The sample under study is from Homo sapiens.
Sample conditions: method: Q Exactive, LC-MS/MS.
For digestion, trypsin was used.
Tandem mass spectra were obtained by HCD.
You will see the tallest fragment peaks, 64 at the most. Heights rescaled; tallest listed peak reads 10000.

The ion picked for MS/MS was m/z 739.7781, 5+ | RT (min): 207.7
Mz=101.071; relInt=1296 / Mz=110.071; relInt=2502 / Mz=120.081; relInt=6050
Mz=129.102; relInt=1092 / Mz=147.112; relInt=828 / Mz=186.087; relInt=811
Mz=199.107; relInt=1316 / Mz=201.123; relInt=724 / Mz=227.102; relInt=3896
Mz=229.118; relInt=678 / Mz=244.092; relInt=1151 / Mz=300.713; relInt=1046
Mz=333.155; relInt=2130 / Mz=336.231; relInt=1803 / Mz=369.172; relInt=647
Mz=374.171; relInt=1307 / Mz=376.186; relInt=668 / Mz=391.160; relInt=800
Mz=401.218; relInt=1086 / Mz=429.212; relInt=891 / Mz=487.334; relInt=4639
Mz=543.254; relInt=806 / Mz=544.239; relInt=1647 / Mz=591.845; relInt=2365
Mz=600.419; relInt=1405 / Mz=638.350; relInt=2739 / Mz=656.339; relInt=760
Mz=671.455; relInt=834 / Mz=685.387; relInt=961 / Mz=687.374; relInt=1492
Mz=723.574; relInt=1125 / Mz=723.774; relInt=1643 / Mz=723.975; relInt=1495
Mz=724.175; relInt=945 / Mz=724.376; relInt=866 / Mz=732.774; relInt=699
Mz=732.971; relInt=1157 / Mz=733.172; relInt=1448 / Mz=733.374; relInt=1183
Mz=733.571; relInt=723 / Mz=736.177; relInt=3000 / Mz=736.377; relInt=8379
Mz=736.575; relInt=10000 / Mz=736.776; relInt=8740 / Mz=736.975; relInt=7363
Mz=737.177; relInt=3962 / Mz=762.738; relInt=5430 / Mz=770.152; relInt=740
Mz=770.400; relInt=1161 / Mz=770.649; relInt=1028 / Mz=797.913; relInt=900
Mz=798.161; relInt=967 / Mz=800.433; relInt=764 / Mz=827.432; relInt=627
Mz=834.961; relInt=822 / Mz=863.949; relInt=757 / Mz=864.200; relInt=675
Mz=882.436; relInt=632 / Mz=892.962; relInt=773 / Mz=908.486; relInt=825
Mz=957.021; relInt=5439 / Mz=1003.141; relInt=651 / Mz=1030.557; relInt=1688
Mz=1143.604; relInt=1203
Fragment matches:
ion	m/z
a1	101.071
H immonium	110.071
F immonium	120.081
y1-H2O	129.102
y1	147.112
b2	244.092
y5++	300.713
y6++	336.231
b6-H2O++	369.172
b3	391.160
y4	487.334
y11++	591.845
y5	600.419
y6	671.455
prec-H2O^5	736.177
prec-NH3^5	736.377
prec-NH3^5 iso1	736.575
prec-NH3^5 iso2	736.776
prec-NH3^5 iso3	736.975
Ranking:
* QDFVQHFSQIVRVLTEDEM[+15.9949]GHPEIGDAIARLK, weak, 60%